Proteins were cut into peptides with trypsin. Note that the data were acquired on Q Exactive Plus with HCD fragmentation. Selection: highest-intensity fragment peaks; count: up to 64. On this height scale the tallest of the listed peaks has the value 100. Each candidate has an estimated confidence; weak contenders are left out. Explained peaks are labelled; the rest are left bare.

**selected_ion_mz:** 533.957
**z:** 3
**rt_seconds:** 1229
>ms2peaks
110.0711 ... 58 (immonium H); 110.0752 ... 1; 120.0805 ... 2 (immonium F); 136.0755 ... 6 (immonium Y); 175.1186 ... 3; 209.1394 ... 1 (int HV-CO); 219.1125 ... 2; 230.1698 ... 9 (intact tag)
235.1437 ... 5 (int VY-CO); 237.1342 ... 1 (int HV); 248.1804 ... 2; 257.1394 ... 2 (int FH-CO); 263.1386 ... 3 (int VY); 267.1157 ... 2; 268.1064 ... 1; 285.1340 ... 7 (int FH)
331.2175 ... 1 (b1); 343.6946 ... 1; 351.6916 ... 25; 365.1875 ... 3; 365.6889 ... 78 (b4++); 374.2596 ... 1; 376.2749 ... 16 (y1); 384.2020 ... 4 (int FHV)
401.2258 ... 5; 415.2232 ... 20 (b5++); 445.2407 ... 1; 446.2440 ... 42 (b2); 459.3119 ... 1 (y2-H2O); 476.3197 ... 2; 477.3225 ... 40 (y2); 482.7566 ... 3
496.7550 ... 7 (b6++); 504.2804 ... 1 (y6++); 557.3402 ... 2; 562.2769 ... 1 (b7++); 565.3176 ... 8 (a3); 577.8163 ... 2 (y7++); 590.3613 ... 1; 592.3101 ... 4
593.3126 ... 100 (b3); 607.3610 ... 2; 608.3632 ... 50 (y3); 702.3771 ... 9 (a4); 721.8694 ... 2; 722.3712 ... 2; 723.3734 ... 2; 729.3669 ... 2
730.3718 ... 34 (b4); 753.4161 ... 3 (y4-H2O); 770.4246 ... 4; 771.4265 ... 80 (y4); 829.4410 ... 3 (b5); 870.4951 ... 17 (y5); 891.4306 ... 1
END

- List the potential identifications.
  (+229.16)-TDFHVYMTK(+229.16)
ID confidence: almost certain, 99%

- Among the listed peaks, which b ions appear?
  b1, b2, b3, b4, b5, b6 and b7.

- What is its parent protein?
  Aspartate aminotransferase (CTHT_0031520, G0S4M3, Chaetomium thermophilum), residues 414 to 422.

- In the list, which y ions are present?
  y1, y2, y3, y4, y5, y6 and y7.

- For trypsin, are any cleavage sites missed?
  No site was missed.